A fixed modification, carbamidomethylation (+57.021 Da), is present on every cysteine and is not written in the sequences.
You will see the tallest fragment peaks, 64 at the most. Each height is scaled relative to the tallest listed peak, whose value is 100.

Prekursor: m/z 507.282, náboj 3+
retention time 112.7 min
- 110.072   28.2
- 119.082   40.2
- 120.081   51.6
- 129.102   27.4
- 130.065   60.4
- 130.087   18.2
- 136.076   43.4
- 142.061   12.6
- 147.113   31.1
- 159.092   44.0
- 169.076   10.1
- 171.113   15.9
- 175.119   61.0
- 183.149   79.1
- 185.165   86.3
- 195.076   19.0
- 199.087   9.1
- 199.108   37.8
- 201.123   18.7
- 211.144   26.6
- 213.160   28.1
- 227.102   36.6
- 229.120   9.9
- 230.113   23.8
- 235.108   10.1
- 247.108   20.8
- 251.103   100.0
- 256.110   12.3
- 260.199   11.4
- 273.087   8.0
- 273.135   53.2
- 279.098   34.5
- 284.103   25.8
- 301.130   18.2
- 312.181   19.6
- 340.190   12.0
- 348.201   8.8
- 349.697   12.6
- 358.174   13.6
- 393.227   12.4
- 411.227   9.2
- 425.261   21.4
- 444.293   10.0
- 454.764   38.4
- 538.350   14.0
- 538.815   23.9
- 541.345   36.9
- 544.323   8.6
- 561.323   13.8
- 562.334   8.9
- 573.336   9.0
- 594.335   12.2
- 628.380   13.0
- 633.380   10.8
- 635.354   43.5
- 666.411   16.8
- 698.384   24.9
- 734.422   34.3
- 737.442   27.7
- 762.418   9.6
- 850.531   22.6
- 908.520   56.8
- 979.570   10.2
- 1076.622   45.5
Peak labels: 110.072: imm H; 129.102: y1-H2O; 130.087: y1-NH3; 147.113: y1; 159.092: imm W; 273.135: a2; 284.103: b2-NH3; 301.130: b2; 348.201: int(PIH); 349.697: y6++; 454.764: y8++; 561.323: y5; 562.334: int(PIHTL); 698.384: y6; 908.520: y8
Proposed peptide: NWTPIPIHTLAEK
Est. probability: 85%
Modifications: none
Elemental formula: C71H110N18O19
Calculated mass: 1518.8195 Da
Share of listed intensity explained: 24%
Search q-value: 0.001
Protein: Histidine acid phosphatase (pho-14, O17373)
Location: 166-178
Peptide ends: one end was not made by the enzyme
Residues whose order the peaks leave open: N1-W2, T3-I5, P6-I7, T9-E12

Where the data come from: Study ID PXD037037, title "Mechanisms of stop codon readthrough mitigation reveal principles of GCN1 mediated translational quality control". Species in the dataset: Caenorhabditis elegans and Homo sapiens. Cleavage enzyme: trypsin. Instrument: Q Exactive HF, HCD.